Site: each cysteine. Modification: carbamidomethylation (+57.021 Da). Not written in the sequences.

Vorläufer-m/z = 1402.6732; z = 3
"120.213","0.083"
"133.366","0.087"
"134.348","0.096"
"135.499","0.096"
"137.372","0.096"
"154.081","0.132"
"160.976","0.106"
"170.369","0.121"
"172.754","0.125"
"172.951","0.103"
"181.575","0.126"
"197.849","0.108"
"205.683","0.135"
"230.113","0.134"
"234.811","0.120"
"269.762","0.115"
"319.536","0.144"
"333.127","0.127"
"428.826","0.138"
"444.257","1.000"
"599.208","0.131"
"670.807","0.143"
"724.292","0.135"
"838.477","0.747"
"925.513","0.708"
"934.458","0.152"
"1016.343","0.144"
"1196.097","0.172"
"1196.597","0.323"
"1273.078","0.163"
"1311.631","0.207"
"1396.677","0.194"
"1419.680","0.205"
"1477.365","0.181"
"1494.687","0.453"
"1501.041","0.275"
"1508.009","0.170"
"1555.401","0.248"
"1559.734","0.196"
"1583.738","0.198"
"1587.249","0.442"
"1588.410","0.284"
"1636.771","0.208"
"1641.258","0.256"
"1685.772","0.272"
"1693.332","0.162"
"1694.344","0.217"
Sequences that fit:
1. IYTNAEELVGKPFRDLGEVSGDSCQASNQDSPPSIPTAR - 60%
2. something unlisted - 40%
Observed mass: 4204.998 Da
Peak labels: y4 (444.257); y8 (838.477); y9 (925.513); b8 (934.458); b22^2 (1196.097); b22^2 isotope (1196.597); precursor-H2O^3 (1396.677); y28^2 (1494.687); b29^2 (1583.738); y30^2 (1587.249); y31^2 (1636.771); b30^2 (1641.258); y32^2 (1693.332)

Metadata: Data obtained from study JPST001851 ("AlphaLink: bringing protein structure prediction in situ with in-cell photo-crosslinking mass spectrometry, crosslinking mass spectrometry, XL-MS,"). The sample was taken from Escherichia coli. Escherichia coli K12 cells were grown with the photo-reactive amino acid photo-leucine and UV crosslinked in vivo; the membrane fraction was digested and crosslinked peptides enriched by strong cation exchange and size-exclusion chromatography. The crosslinks serve as distance restraints for AlphaLink, a modified AlphaFold2 that integrates experimental contacts into structure prediction. Sample details: run type: fraction series; strain: K12; material: cells; treatment: photo-leucine labelling and in-cell UV crosslinking; dose: 0.75 mM photo-leucine; time: 22 h growth; medium: M9 minimal medium with 0.2% glucose; extract: membrane fraction, crosslinked peptides enriched by SCX and SEC; fraction: SCX18_SEC6. The protein sample was treated with trypsin for digestion. Spectra from Orbitrap Fusion Lumos.